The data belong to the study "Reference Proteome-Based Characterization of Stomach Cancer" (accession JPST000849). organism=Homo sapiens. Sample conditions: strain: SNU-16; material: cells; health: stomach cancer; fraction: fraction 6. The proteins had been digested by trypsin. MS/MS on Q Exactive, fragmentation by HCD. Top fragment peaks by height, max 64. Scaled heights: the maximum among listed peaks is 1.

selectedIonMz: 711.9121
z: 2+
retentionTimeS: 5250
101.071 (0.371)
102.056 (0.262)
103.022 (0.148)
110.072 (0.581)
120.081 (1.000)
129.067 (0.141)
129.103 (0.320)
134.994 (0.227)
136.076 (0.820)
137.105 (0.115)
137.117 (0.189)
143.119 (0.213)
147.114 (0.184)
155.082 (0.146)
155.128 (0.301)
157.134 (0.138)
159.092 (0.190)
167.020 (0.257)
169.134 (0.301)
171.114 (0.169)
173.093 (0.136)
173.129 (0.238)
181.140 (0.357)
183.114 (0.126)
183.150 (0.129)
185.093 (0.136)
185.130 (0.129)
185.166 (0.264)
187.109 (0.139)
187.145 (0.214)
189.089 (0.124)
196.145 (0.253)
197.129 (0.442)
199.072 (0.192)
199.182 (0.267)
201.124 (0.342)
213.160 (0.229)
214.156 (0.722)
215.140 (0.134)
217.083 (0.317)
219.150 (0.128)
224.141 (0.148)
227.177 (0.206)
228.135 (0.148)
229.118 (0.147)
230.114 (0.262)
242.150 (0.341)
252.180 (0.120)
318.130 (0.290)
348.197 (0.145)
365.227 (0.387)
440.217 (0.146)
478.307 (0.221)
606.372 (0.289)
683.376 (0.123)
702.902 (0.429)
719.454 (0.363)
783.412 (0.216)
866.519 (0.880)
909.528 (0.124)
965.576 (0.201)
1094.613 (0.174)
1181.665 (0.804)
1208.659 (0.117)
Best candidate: QLSEVFIQLPSR[+6.0201]
Confidence: 0.90
Also possible: -
Formula: C58[13C]6H105N17O19; Theoretical neutral mass: 1421.7974 Da; Mass error: +8.6 ppm; Bond coverage: 9 of 11; Neutral mass: 1421.810 Da
Identified fragments: 101.071 -> a1, 102.056 -> Imm-E, 120.081 -> Imm-F, 173.129 -> int. LS-CO, 181.140 -> y1, 183.114 -> int. LS-H2O, 185.093 -> int. PS, 189.089 -> int. SE-CO, 199.072 -> int. SE-H2O, 201.124 -> int. LS, 214.156 -> a2, 217.083 -> int. SE, 224.141 -> b2-H2O, 229.118 -> int. EV, 242.150 -> b2, 348.197 -> y3-NH3, 365.227 -> y3, 440.217 -> b4-H2O, 478.307 -> y4, 606.372 -> y5, 702.902 -> precursor-H2O^2, 719.454 -> y6, 866.519 -> y7, 965.576 -> y8, 1094.613 -> y9, 1181.665 -> y10